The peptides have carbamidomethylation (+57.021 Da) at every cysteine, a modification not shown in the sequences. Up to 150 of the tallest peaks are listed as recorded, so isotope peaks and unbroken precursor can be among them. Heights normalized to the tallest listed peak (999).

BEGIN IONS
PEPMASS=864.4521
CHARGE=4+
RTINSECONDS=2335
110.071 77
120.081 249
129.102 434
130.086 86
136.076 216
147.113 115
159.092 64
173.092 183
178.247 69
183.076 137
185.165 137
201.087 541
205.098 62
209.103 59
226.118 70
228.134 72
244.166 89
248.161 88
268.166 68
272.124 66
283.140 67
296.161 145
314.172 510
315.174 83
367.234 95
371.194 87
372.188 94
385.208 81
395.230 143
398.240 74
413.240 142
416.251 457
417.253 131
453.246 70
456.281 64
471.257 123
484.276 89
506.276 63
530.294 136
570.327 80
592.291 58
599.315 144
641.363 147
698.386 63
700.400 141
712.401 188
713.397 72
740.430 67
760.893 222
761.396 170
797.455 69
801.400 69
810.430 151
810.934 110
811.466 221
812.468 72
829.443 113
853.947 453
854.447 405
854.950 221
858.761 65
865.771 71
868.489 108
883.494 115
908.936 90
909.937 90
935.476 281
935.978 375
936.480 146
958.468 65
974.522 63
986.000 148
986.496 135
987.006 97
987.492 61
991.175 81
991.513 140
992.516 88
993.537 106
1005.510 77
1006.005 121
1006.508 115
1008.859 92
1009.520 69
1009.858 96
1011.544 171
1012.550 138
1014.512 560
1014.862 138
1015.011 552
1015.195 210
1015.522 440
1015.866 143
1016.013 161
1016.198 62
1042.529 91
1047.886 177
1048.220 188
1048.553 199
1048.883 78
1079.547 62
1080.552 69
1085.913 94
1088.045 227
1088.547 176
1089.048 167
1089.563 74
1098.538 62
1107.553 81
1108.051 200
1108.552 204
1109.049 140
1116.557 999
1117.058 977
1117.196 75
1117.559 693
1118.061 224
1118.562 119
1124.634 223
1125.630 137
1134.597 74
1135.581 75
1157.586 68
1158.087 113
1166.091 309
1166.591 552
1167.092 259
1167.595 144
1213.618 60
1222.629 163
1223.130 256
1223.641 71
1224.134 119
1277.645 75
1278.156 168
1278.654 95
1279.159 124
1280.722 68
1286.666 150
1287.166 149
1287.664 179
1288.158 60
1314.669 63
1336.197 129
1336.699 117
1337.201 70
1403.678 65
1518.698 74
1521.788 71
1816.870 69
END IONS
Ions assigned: 110.07 [immonium H]; 120.08 [immonium F]; 129.10 [y1-H2O]; 130.09 [y1-NH3]; 136.08 [immonium Y]; 147.11 [y1]; 173.09 [a2]; 183.08 [b2-H2O]; 201.09 [b2]; 205.10 [internal GF]; 209.10 [internal AH]; 228.13 [internal VQ]; 248.16 [y2]; 283.14 [internal NPA]; 296.16 [b3-H2O]; 314.17 [b3]; 315.17 [b3+i]; 372.19 [internal AGDK]; 395.23 [b4-H2O]; 398.24 [y4-H2O]; 413.24 [b4]; 416.25 [y4]; 417.25 [internal LVGF]; 456.28 [a5]; 471.26 [internal DKVQ]; 484.28 [b5]; 506.28 [b10^2]; 530.29 [y5]; 700.40 [y7]; 760.89 [y14^2]; 761.40 [y14^2+i]; 810.43 [y15^2]; 810.93 [y15^2+i]; 829.44 [y8]; 853.95 [y16^2]; 854.45 [y16^2+i]; 854.95 [y16^2+2i]; 883.49 [b9]; 935.48 [y17^2]; 935.98 [y17^2+i]; 936.48 [y17^2+2i]; 986.00 [y18^2]; 986.50 [y18^2+i]; 987.01 [y18^2+2i]; 991.18 [y28^3]; 991.51 [y28^3+i]; 993.54 [b10-H2O]; 1005.51 [y19-H2O^2]; 1006.01 [y19-NH3^2]; 1006.51 [y19-NH3^2+i]; 1011.54 [b10]; 1012.55 [b10+i]; 1014.51 [y19^2]; 1014.86 [y29^3]; 1015.01 [y19^2+i]; 1015.20 [y29^3+i]; 1015.52 [y29^3+2i]; 1047.89 [y30^3]; 1048.22 [y30^3+i]; 1048.55 [y30^3+2i]; 1048.88 [y30^3+3i]; 1088.05 [y20^2]; 1088.55 [y20^2+i]; 1089.05 [y20^2+2i]; 1107.55 [y21-H2O^2]; 1108.05 [y21-NH3^2]; 1108.55 [y21-NH3^2+i]; 1109.05 [y21-NH3^2+2i]; 1116.56 [y21^2]; 1117.06 [y21^2+i]; 1117.56 [y21^2+2i]; 1118.06 [y21^2+3i]; 1124.63 [b11]; 1125.63 [b11+i]; 1134.60 [y11]; 1157.59 [y22-NH3^2]; 1158.09 [y22-NH3^2+i]; 1166.09 [y22^2]; 1166.59 [y22^2+i]; 1167.09 [y22^2+2i]; 1167.60 [y22^2+3i]; 1213.62 [y23-H2O^2]; 1222.63 [y23^2]; 1223.13 [y23^2+i]; 1223.64 [y23^2+2i]; 1224.13 [y23^2+3i]; 1278.16 [y24-NH3^2]; 1278.65 [y24-NH3^2+i]; 1279.16 [y24-NH3^2+2i]; 1280.72 [b13]; 1286.67 [y24^2]; 1287.17 [y24^2+i]; 1287.66 [y24^2+2i]; 1288.16 [y24^2+3i]; 1336.20 [y25^2]; 1336.70 [y25^2+i]; 1337.20 [y25^2+2i]; 1521.79 [y29^2]
Best candidate: EALVAGDKVQLVGFGTYSVTERPAHEGINPATK (99%)
Elemental formula: C153H244N42O49; Matched intensity: 81%; Cleavages seen: 23 of 32; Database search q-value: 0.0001; Source protein: DNA-binding protein HU (CLI71_08670, A0A0H5B3P9); Protein's organism: Prevotella intermedia; Order not shown by the fragments: E1-A2, G6-K8, T20-R22, P23-H25, G27-I28, P30-A31

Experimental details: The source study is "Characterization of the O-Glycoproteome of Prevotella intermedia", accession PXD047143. Taxon: Prevotella intermedia ATCC 25611 = DSM 20706. Sample conditions: strain: ATCC 25611. The proteins were cleaved with trypsin. Source instrument: Orbitrap Fusion Lumos.